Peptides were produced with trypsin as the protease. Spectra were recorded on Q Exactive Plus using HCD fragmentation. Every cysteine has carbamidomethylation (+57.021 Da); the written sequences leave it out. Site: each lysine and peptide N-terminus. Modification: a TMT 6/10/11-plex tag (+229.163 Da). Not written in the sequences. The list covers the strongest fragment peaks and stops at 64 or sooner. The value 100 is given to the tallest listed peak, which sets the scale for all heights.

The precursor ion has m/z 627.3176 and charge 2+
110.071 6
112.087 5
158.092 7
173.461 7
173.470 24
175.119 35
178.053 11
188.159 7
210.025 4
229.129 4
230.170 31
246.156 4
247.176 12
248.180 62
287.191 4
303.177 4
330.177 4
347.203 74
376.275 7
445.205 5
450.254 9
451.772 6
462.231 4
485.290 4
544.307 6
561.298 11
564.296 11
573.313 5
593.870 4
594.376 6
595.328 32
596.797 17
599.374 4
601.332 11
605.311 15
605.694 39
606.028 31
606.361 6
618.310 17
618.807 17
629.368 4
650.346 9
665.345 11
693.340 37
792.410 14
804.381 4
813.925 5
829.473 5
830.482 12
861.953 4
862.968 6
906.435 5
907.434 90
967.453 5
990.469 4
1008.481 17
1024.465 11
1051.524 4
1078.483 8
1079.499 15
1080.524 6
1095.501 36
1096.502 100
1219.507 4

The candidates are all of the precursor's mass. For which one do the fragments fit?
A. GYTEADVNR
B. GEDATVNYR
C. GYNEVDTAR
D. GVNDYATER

Option C, GYNEVDTAR.

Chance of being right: 0.99
Ion assignments: 112.087 is immonium R-NH3; 158.092 is y1-NH3; 175.119 is y1; 229.129 is y2-NH3; 230.170 is intact tag; 246.156 is y2; 287.191 is b1; 330.177 is y3-NH3; 347.203 is y3; 445.205 is y4-NH3; 450.254 is b2; 462.231 is y4; 561.298 is y5; 564.296 is b3; 618.310 is precursor-H2O++; 618.807 is precursor-NH3++; 665.345 is a4; 693.340 is b4; 792.410 is b5; 804.381 is y7; 907.434 is b6; 967.453 is y8; 990.469 is b7-H2O; 1008.481 is b7